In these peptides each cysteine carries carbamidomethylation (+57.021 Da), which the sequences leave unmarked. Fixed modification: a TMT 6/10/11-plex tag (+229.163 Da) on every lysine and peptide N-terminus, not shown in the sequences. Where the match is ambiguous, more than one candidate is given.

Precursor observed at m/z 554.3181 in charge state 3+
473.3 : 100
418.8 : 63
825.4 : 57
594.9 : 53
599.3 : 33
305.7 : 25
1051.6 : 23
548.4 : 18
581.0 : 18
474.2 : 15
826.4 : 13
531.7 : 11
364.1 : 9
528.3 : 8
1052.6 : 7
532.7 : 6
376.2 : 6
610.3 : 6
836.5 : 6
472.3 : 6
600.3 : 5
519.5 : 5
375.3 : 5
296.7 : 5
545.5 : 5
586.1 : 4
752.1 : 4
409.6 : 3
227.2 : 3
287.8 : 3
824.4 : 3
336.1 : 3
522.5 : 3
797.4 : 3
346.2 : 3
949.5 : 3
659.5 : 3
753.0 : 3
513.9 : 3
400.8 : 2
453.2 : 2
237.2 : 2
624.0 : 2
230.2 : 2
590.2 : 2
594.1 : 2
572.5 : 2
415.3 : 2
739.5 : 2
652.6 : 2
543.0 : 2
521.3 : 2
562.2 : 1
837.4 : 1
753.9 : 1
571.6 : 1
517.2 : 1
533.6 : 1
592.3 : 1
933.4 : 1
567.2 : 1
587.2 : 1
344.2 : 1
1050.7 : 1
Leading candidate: NALAPEPEHPK - 0.99
Modified residues: only the fixed ones
Error: -1.5 ppm
Intensity explained: 77%
Bond coverage: 8 of 10
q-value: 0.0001
Termini: one end was not made by the enzyme
Assignments: y1 (376.2); y2 (473.3); y2++ (237.2); y3 (610.3); y3++ (305.7); y5 (836.5); y5++ (418.8); y7++ (531.7); y9++ (624.0); y10++ (659.5); b3 (528.3); b4 (599.3); b6 (825.4); b8 (1051.6); b9++ (594.9); precursor-H2O+++ (548.4); y2 M+1 (474.2); b4 M+1 (600.3); b6 M+1 (826.4); y5 M+1 (837.4); b8 M+1 (1052.6)

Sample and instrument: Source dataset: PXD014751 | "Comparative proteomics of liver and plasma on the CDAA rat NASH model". Species: Rattus norvegicus. Sample conditions: strain: Han Wistar (RjHan:WI); time: 12 weeks on diet; diet: CDAA and CSAA animals mixed in one TMT plex. The digestion used trypsin. Spectra were recorded on Orbitrap Fusion Lumos using CID fragmentation. Expect fragment mass errors of up to 0.5 m/z.